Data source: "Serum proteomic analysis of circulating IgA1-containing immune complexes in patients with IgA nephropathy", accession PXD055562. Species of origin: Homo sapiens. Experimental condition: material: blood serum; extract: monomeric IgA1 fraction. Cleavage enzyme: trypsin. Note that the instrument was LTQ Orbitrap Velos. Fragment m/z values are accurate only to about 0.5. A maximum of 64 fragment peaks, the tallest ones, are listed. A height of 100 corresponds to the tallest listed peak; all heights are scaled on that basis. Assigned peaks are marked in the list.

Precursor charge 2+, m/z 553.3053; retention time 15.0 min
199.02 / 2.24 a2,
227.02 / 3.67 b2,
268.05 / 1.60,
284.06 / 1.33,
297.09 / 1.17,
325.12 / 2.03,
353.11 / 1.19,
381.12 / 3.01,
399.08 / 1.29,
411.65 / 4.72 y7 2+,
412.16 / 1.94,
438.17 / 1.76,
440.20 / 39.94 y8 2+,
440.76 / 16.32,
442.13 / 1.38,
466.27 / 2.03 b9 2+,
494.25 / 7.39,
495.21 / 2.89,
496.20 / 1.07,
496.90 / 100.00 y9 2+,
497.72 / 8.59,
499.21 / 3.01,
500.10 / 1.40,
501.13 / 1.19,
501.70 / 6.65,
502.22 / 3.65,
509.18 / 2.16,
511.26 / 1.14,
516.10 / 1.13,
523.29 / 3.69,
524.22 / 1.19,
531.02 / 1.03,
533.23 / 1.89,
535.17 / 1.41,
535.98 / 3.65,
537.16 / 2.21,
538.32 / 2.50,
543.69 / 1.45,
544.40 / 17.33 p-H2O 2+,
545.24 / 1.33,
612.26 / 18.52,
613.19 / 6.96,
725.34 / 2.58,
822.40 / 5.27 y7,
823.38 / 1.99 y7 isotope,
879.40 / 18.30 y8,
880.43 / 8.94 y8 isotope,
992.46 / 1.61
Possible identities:
* LIGKTSEMAR	99%
PTMs: none
Formula: C46H84N14O15S
Calculated mass: 1104.5961 Da
Share of listed intensity explained: 62%
Cleavages seen: 4 of 9
From protein: DNA polymerase zeta catalytic subunit (REV3L, O60673)
Location: 2536-2545
Organism: Homo sapiens
Neutral mass: 1104.596 Da
Peptide ends: one end was not made by the enzyme
Order not shown by the fragments: K4-A9